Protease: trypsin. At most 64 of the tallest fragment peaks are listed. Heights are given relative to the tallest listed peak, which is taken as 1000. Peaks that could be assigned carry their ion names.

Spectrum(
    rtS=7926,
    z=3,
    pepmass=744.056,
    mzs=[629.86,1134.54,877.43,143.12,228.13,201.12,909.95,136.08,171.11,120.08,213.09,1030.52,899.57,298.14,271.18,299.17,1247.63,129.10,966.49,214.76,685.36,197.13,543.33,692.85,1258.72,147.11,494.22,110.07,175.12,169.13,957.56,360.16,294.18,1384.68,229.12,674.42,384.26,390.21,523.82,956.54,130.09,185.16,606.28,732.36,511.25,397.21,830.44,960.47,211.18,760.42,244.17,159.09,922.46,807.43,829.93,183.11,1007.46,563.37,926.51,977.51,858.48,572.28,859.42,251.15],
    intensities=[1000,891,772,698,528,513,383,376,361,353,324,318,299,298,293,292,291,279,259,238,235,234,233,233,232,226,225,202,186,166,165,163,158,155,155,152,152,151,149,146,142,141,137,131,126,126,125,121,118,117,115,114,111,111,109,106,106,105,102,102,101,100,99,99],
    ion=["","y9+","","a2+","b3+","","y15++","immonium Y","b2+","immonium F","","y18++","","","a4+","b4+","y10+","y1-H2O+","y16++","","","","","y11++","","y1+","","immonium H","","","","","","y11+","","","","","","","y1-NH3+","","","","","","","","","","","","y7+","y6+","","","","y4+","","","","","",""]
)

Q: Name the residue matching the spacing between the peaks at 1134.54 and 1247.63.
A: The gap comes to 113.09. The residue that fits is leucine or isoleucine (L/I), residue mass 113.08.

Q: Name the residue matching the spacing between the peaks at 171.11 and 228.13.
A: The gap comes to 57.02. The residue that fits is glycine (G), residue mass 57.02.

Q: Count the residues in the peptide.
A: 20 residues in total.

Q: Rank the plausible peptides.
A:
* GLGALGYTLHLPDDEDRFLK - almost certain, 99%